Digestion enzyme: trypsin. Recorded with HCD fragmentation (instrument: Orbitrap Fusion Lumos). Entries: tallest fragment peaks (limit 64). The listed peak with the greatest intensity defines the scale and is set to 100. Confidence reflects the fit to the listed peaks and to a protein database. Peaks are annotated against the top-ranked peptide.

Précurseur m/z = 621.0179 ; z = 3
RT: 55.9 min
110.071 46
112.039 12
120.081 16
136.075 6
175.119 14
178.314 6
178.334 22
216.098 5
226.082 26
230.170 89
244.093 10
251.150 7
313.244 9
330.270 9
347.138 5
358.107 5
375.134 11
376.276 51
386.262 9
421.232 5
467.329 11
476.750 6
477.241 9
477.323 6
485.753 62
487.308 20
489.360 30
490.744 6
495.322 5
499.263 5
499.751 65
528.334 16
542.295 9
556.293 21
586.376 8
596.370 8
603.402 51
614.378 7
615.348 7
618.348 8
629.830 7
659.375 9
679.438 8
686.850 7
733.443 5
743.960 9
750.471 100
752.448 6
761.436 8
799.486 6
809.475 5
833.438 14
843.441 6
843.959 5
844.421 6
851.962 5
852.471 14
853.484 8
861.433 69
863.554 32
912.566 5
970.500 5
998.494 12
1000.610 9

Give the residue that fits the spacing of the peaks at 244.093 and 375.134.
The spacing comes out at 131.041. That corresponds to methionine (M), residue mass 131.040.

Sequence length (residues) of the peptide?
A total of 11 residues.

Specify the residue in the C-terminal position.
Lysine (K).

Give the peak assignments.
y1 (376.28); y2 (489.36); y3 (603.40); y4 (750.47); y5 (863.55); y6 (1000.61); y7^2+ (679.44); y8^2+ (743.96); y9^2+ (809.48); b2 (244.09); b3 (375.13); b5 (861.43); b6 (998.49); b6^2+ (499.75); b7^2+ (556.29); b8^2+ (629.83); b9^2+ (686.85); y3-NH3 (586.38); y4-NH3 (733.44); b2-H2O (226.08); b3-NH3 (358.11); b6-H2O^2+ (490.74); a2 (216.10); a3 (347.14); a5 (833.44); a6 (970.50); precursor-NH3^3+ (615.35); internal-HL (251.15); internal-K[+229.1629]H-CO (467.33); internal-EK[+229.1629] (487.31); internal-K[+229.1629]H (495.32); internal-MEK[+229.1629] (618.35); immonium H (110.07); immonium F (120.08); intact tag (230.17)

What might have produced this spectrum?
{"[+42.0106]-SNMEK[+229.1629]HLFNLK[+229.1629]": "very strong"}

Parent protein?
Charged multivesicular body protein 1b (CHMP1B, Q7LBR1), residues 2 to 12.